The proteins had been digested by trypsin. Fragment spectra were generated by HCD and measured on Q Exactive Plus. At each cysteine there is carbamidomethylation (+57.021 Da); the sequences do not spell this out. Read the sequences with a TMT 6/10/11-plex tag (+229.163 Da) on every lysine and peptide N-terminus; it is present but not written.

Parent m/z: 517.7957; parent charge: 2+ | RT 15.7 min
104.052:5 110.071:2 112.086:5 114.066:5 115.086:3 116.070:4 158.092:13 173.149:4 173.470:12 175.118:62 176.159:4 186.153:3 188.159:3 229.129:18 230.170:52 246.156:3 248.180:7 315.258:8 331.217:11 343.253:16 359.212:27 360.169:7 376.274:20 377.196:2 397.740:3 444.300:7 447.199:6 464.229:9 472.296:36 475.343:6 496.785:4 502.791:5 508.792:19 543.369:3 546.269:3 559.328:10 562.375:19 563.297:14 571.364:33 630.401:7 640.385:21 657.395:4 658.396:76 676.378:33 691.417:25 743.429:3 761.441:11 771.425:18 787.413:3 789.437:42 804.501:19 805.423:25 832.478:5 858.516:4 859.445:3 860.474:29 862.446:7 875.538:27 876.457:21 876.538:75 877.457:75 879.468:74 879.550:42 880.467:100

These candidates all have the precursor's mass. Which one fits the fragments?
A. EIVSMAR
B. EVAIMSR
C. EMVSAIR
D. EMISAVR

Best fit: A
Ion matches (b and y): 12 for A, 4 for B, 4 for C and 4 for D.

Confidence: 0.99
Marked peaks: y1 175.118; y2 246.156; y3 377.196; y4 464.229; y5 563.297; y6 676.378; b1 359.212; b2 472.296; b3 571.364; b4 658.396; b5 789.437; b6 860.474; y1-NH3 158.092; y2-NH3 229.129; y3-NH3 360.169; y4-NH3 447.199; y5-NH3 546.269; b4-H2O 640.385; b5-H2O 771.425; a1 331.217; a2 444.300; a3 543.369; a4 630.401; a5 761.441; a6 832.478; precursor-H2O++ 508.792; imm M 104.052; imm R-NH3 112.086; whole tag 230.170